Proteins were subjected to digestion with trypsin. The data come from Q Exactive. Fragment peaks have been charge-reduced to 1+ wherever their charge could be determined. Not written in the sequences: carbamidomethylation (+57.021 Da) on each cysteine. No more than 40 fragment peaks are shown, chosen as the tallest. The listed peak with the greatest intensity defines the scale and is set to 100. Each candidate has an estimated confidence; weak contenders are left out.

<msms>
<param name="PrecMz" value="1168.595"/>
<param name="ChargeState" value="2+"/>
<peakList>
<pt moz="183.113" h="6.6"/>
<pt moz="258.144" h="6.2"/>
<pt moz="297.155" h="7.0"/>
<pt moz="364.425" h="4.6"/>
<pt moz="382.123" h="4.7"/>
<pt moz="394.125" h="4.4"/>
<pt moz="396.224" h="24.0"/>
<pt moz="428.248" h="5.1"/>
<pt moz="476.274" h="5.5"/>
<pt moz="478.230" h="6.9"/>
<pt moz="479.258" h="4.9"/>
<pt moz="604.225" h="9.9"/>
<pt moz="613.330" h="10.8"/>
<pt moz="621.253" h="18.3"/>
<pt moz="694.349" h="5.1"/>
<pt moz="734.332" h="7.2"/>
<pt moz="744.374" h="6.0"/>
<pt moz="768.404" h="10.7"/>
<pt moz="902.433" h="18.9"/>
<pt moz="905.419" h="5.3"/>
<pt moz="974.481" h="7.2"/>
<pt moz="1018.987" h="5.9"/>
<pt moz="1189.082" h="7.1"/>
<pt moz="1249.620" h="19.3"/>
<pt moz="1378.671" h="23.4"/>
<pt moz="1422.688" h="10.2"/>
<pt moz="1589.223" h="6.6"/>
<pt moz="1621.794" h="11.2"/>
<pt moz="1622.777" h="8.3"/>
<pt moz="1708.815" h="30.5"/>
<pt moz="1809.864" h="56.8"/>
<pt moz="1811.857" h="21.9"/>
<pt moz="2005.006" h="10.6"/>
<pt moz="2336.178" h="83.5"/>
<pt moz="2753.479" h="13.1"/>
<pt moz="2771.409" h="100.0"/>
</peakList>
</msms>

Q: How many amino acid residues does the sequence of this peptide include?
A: Residues: 23.

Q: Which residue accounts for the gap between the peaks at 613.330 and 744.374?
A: The observed gap, 131.044, agrees with the residue mass of methionine (M), 131.040.

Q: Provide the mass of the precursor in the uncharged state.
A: Take the m/z, subtract 1.00728, multiply what remains by 2, and you get 2335.175 Da.

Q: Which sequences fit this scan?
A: ISVAGVTSGSVEYLASAMHEVTK
Match confidence: 99%

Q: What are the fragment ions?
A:
p 2336.178
y17 1809.864
y16 1708.815
y12 1378.671
y11 1249.620
y8 902.433
y15 1621.794
y5 613.330
y19-H2O^2+ 974.481
b2-H2O 183.113
int(SVA) 258.144
y6 744.374
y20^2+ 1018.987
y4 476.274
b5 428.248

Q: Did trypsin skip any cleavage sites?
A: No site was missed.

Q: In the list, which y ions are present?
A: y4, y5, y6, y8, y11, y12, y15, y16, y17 and y20.

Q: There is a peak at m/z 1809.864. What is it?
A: m/z 1809.864 is due to y17, that is, the last 17 residues (TSGSVEYLASAMHEVTK), charge 1+.